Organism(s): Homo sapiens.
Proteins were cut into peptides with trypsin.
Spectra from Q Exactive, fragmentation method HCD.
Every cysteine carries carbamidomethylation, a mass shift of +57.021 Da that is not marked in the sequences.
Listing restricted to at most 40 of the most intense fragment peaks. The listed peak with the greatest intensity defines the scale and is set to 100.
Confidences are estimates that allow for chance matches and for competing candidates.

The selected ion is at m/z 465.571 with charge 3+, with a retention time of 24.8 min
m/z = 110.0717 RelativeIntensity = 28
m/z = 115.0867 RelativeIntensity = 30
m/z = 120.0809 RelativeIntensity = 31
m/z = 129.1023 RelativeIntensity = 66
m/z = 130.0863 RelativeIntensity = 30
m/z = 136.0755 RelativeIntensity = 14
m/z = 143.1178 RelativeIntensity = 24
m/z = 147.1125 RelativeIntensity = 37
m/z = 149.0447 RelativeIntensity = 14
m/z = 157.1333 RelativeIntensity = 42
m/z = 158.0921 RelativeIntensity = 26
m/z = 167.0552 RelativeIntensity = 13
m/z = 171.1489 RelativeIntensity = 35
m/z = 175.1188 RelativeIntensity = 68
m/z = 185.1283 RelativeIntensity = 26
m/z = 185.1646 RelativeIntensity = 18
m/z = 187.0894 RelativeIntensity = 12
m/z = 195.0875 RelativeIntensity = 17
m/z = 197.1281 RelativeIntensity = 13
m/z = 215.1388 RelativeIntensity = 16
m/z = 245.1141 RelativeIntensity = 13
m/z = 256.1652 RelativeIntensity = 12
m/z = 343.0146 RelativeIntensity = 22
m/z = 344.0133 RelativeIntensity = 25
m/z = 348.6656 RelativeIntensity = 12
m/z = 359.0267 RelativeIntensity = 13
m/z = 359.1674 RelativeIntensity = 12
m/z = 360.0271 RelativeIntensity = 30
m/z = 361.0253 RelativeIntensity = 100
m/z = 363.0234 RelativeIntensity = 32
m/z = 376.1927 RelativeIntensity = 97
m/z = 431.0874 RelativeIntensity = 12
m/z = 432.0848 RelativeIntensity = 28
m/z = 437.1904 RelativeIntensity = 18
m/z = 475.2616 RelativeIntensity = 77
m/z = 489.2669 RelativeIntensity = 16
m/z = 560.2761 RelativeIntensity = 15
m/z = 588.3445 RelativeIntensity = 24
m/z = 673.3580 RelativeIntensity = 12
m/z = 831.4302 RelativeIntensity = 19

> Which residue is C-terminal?
That is arginine (R).

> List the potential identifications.
GHNQPCLLVGSGR
Probability correct: 0.99

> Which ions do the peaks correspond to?
175.1188  y1
376.1927  y4
475.2616  y5
588.3445  y6
195.0875  b2
437.1904  b4
158.0921  y1-NH3
359.1674  y4-NH3
110.0717  H immonium

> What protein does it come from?
Multifunctional protein CAD (CAD, P27708), residues 275 to 287.

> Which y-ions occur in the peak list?
y1, y4, y5 and y6.